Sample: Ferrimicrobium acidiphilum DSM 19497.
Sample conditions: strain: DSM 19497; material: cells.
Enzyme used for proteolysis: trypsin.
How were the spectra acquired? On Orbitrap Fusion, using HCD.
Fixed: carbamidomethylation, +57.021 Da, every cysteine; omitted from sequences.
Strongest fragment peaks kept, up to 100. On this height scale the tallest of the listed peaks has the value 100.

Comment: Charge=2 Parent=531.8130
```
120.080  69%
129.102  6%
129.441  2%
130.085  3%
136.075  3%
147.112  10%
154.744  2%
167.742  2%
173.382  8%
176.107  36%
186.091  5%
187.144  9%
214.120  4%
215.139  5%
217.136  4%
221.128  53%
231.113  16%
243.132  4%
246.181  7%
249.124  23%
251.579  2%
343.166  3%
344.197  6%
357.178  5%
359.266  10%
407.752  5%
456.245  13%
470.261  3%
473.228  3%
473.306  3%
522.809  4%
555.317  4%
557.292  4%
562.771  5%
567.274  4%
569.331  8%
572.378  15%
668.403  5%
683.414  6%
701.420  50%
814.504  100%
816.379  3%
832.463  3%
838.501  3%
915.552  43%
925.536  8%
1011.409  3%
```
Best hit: FTLENVLVK (0.99)
Mods: none
Calculated monoisotopic mass: 1061.6121 Da
Mass error: -0.6 ppm
Explained intensity: 79%
Backbone bonds with an ion: 7 of 8
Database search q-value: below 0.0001
Protein: Transaldolase (tal, A0A0D8FYC5)
Protein positions: 132-140
Measured neutral mass: 1061.611 Da
Order not shown by the fragments: N5-V6
Fragment ions: imm(F) 120.080, y1-H2O 129.102, y1-NH3 130.085, y1 147.112, TL-CO internal 187.144, NV internal 214.120, TL internal 215.139, a2 221.128, b2-H2O 231.113, LE internal 243.132, y2 246.181, b2 249.124, b3-H2O 344.197, LEN internal 357.178, y3 359.266, y7++ 407.752, LENV internal 456.245, precursor-H2O++ 522.809, y5 572.378, y6-H2O 683.414, y6 701.420, y7 814.504, y8 915.552